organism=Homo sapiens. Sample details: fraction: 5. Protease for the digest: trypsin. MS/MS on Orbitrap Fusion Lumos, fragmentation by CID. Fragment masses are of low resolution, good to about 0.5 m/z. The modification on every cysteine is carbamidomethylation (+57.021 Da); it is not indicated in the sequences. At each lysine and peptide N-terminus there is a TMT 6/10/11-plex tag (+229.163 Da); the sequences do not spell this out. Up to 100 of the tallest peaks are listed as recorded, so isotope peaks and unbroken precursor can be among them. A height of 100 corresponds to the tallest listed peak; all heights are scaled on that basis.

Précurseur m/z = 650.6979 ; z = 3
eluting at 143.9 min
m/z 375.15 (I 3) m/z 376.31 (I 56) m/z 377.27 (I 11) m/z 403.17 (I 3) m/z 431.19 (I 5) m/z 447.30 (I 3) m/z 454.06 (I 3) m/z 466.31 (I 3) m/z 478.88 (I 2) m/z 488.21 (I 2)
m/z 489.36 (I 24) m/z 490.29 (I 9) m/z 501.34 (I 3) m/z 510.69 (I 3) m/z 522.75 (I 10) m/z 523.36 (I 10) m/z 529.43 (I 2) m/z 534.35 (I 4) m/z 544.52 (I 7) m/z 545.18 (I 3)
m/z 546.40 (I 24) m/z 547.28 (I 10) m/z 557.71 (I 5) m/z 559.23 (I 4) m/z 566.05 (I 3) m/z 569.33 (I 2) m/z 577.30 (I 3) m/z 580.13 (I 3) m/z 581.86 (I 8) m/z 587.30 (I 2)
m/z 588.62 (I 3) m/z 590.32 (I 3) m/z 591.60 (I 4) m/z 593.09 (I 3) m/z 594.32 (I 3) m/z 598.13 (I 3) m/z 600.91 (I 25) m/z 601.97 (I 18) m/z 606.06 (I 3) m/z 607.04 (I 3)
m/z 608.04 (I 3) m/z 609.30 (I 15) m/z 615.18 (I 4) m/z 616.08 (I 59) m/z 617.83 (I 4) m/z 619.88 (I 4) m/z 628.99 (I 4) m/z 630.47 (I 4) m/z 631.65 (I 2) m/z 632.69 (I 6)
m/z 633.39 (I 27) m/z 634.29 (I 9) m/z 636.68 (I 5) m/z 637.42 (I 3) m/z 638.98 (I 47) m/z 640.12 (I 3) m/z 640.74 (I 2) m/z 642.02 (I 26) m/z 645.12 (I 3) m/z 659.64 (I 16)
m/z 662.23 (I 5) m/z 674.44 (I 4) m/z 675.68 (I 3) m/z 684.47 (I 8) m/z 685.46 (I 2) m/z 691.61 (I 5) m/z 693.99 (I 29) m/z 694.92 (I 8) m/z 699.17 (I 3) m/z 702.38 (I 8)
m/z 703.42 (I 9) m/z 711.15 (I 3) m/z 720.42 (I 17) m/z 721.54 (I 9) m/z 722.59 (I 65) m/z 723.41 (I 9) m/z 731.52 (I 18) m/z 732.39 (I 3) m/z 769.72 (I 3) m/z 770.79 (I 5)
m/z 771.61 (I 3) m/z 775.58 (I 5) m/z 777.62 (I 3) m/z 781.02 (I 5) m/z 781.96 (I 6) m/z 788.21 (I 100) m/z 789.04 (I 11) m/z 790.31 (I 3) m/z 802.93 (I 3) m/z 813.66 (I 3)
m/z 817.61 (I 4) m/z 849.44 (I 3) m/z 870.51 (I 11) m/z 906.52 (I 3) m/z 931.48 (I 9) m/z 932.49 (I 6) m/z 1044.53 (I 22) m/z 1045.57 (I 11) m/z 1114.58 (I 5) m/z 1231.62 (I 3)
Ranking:
  MENVLDLWSSGLK - high
Molecular formula: C82[13C]8H146N18[15N]2O25S; Monoisotopic mass: 1949.0698 Da; Error: +1.1 ppm; Explained intensity: 57%; Backbone bonds with an ion: 7 of 12; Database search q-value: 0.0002; Source protein: Centrosomal protein POC5 (POC5, Q8NA72); Protein positions: 159-171; Measured neutral mass: 1949.072 Da; Stretches of unproven order: M1-D6
Assignments: 788.21 -> b12++ | 722.59 -> b11-H2O++ | 616.08 -> b8++ | 376.31 -> y1 | 693.99 -> b10-H2O++ | 633.39 -> y4 | 489.36 -> y2 | 546.40 -> y3 | 1044.53 -> b7 | 731.52 -> b11++ | 720.42 -> y5 | 659.64 -> b9++ | 1045.57 -> b7 isotope | 377.27 -> y1 isotope | 547.28 -> y3 isotope | 522.75 -> b7++ | 721.54 -> y5 isotope | 703.42 -> b4 or y5-NH3 | 634.29 -> y4 isotope | 931.48 -> b6 | 702.38 -> y5-H2O | 932.49 -> b6 isotope | 906.52 -> y6 | 587.30 -> b3-NH3